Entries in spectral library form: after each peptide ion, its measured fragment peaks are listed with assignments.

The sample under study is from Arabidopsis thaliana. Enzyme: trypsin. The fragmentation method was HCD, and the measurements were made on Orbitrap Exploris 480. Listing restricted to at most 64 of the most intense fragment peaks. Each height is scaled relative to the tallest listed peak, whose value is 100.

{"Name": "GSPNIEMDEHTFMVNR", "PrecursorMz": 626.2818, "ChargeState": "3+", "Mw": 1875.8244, "mz": [120.081, 125.072, 136.076, 145.061, 167.082, 175.120, 183.114, 184.109, 200.140, 212.104, 227.300, 228.135, 233.096, 243.135, 249.100, 267.110, 280.167, 289.162, 297.194, 325.188, 357.180, 388.231, 409.210, 437.205, 443.722, 452.728, 483.705, 499.239, 508.245, 517.250, 519.272, 534.228, 565.758, 566.588, 572.261, 572.597, 574.764, 578.266, 631.278, 633.287, 640.284, 642.221, 666.340, 686.796, 695.799, 704.805, 752.342, 761.347, 764.328, 766.339, 767.390, 801.345, 809.362, 809.858, 818.369, 818.871, 824.358, 867.399, 886.437, 904.448, 1033.492, 1148.523, 1279.557, 1408.598], "intensity": [6.2, 5.9, 8.1, 19.3, 17.9, 15.4, 7.0, 20.7, 21.1, 100.0, 19.4, 10.9, 7.5, 8.0, 6.3, 9.8, 13.1, 12.9, 6.6, 18.6, 5.6, 15.7, 11.4, 8.5, 20.5, 22.2, 9.1, 10.0, 15.8, 14.7, 33.7, 6.4, 6.6, 5.8, 6.7, 12.7, 12.5, 21.4, 15.4, 6.0, 39.2, 6.0, 51.6, 10.2, 31.3, 49.8, 11.5, 39.4, 6.6, 13.2, 83.8, 7.2, 7.1, 13.2, 30.3, 35.4, 9.6, 11.6, 7.2, 26.5, 16.1, 21.4, 19.4, 15.2], "ann": ["imm. F", "", "", "b2", "", "y1", "", "internal-PN-CO", "internal-NI-CO", "internal-PN", "", "internal-NI", "", "internal-IE", "internal-EH-H2O", "internal-EH", "", "y2", "", "internal-PNI", "internal-NIE", "y3", "", "", "y7-H2O++", "y7++", "", "", "y8-H2O++", "y8++", "y4", "", "y9-H2O++", "", "", "", "y9++", "y14+++", "y10-H2O++", "", "y10++", "", "y5", "", "y11-H2O++", "y11++", "y12-H2O++", "y12++", "", "", "y6", "", "y13-H2O++", "y13-NH3++", "y13++", "y13++ M+1", "", "", "y7-H2O", "y7", "y8", "y9", "y10", "y11"]}
Confidence in the match: near certain

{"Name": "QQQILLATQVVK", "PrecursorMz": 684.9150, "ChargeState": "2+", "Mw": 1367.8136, "mz": [120.081, 129.066, 129.103, 130.066, 130.087, 146.093, 147.113, 159.092, 171.077, 175.119, 189.087, 212.104, 214.156, 219.150, 227.296, 239.115, 240.099, 244.094, 246.182, 247.145, 249.124, 257.125, 262.152, 274.119, 318.146, 330.182, 333.189, 345.249, 348.193, 351.130, 357.157, 367.174, 368.157, 375.166, 385.184, 399.204, 404.227, 417.214, 453.247, 480.257, 481.241, 532.285, 552.267, 562.248, 574.357, 589.306, 594.319, 645.395, 646.328, 675.332, 675.909, 706.428, 729.363, 747.376, 758.480, 871.563, 933.456, 984.650, 1002.478, 1006.568, 1020.488, 1103.523, 1112.706, 1121.536], "intensity": [37.6, 5.0, 5.1, 9.1, 3.8, 4.9, 6.2, 18.3, 7.4, 9.2, 3.4, 3.3, 3.3, 50.8, 7.3, 7.2, 16.2, 3.5, 4.7, 39.8, 7.4, 9.1, 4.5, 5.1, 5.8, 7.9, 3.5, 3.5, 9.6, 4.1, 7.6, 5.3, 30.2, 3.9, 5.6, 4.6, 4.3, 8.1, 4.8, 4.0, 8.5, 6.1, 3.2, 3.3, 6.6, 15.2, 4.1, 14.8, 79.5, 3.8, 13.8, 3.4, 3.7, 100.0, 19.1, 25.6, 43.2, 9.5, 3.7, 3.9, 37.3, 4.0, 7.3, 45.1], "ann": ["", "", "y1-H2O", "", "y1-NH3", "", "y1", "", "", "", "", "", "", "", "", "b2-H2O", "b2-NH3", "", "y2", "", "", "b2", "", "", "", "", "", "y3", "", "", "", "b3-H2O", "b3-NH3", "", "b3", "", "", "", "", "b4-H2O", "b4-NH3", "", "", "", "y5", "", "", "y6", "", "", "precursor-H2O++", "b6-H2O", "", "", "y7", "y8", "", "y9", "", "b9-H2O", "", "", "y10", ""]}
Confidence in the match: near certain

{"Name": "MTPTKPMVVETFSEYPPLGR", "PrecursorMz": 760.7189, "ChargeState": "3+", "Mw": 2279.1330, "mz": [120.081, 129.103, 136.076, 160.080, 171.113, 175.120, 199.072, 199.108, 205.101, 213.088, 217.083, 217.098, 221.129, 227.292, 229.101, 229.119, 230.151, 232.141, 233.096, 249.124, 270.170, 312.157, 318.147, 327.204, 328.170, 346.141, 363.224, 383.229, 427.238, 441.743, 442.279, 479.301, 483.262, 492.266, 522.305, 539.332, 556.284, 599.305, 600.312, 654.366, 684.381, 702.395, 753.434, 813.428, 831.438, 882.477, 884.467, 886.458, 900.460, 918.471, 965.516, 983.527, 985.528, 1024.534, 1029.552, 1065.540, 1114.572, 1130.597, 1166.589, 1197.600, 1215.615, 1295.632, 1394.701, 1721.864], "intensity": [32.1, 15.4, 14.2, 31.7, 3.3, 5.1, 3.5, 6.3, 29.7, 2.8, 5.5, 2.7, 8.1, 3.7, 3.9, 4.5, 3.8, 6.0, 24.6, 4.4, 25.2, 2.7, 3.6, 16.1, 6.0, 3.1, 3.0, 4.8, 3.4, 4.7, 17.0, 3.5, 11.6, 5.1, 8.8, 100.0, 3.7, 2.9, 3.3, 10.4, 3.2, 48.7, 7.8, 2.6, 24.8, 8.0, 3.0, 6.3, 2.7, 53.7, 7.5, 9.1, 5.7, 4.3, 4.8, 16.8, 5.6, 2.7, 12.5, 5.9, 4.3, 8.1, 4.2, 8.5], "ann": ["imm. F", "", "imm. Y", "", "internal-LG", "y1", "internal-SE-H2O", "internal-TP", "a2", "", "internal-SE", "", "internal-TF-CO", "", "internal-PM", "internal-VE", "internal-TK", "y2", "b2", "internal-TF", "y5++", "", "", "internal-PTK", "internal-PMV", "", "", "", "internal-PMVV", "", "y4", "", "", "", "y5-NH3", "y5", "internal-PMVVE", "b11-H2O++", "", "internal-PTKPMV", "", "y6", "", "y7-H2O", "y7", "", "", "b8", "y8-H2O", "y8", "", "", "b9", "y18++", "", "y9", "b10", "", "y10", "b11-H2O", "b11", "y11", "y12", "y15"]}
Confidence in the match: near certain

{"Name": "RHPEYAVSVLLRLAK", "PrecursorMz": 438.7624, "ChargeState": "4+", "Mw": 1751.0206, "mz": [120.081, 129.103, 130.087, 133.590, 136.076, 139.098, 143.118, 147.113, 147.588, 159.113, 171.113, 175.119, 187.108, 199.108, 207.113, 218.151, 227.103, 227.286, 227.302, 235.108, 246.638, 260.636, 265.119, 266.173, 277.141, 293.114, 294.168, 303.179, 328.170, 342.167, 357.256, 377.686, 390.168, 427.222, 450.307, 461.205, 461.732, 470.736, 472.325, 474.606, 486.962, 487.336, 489.279, 499.840, 520.264, 535.362, 569.380, 583.393, 585.408, 600.421, 616.890, 641.322, 681.414, 683.328, 696.483, 713.505, 753.495, 754.365, 771.510, 812.573, 899.607, 940.466, 998.677, 1069.716], "intensity": [18.6, 42.7, 28.0, 11.6, 94.1, 33.3, 25.5, 35.3, 13.5, 25.5, 7.5, 10.1, 16.4, 25.6, 38.3, 7.3, 37.2, 9.1, 17.6, 26.6, 56.7, 49.7, 9.9, 26.4, 16.1, 7.7, 100.0, 9.5, 18.1, 48.1, 18.5, 75.1, 9.0, 20.1, 28.3, 8.1, 27.4, 20.1, 10.5, 8.2, 17.3, 12.2, 18.4, 15.1, 45.1, 11.3, 9.3, 12.3, 13.1, 68.6, 18.9, 7.9, 11.5, 21.8, 10.5, 83.4, 13.9, 51.1, 12.6, 23.4, 63.7, 8.4, 12.1, 7.8], "ann": ["", "y1-H2O", "y1-NH3", "", "imm. Y", "", "internal-AV-CO", "y1", "b2++", "", "internal-AV", "", "b3-H2O++", "internal-PE-CO", "internal-YA-CO", "y2", "internal-PE", "", "", "internal-YA", "", "b4++", "internal-EY-CO", "a2", "b2-NH3", "internal-EY", "b2", "", "", "b5++", "y6++", "b6++", "internal-PEY", "b7++", "y8++", "internal-PEYA", "b8-H2O++", "b8++", "", "b12+++", "y13+++", "y4", "", "y9++", "b4", "y10++", "", "y5-NH3", "", "y5", "y11++", "", "y12++", "b5", "y6-NH3", "y6", "", "b6", "", "y7", "y8", "b8", "y9", "y10"]}
Confidence in the match: near certain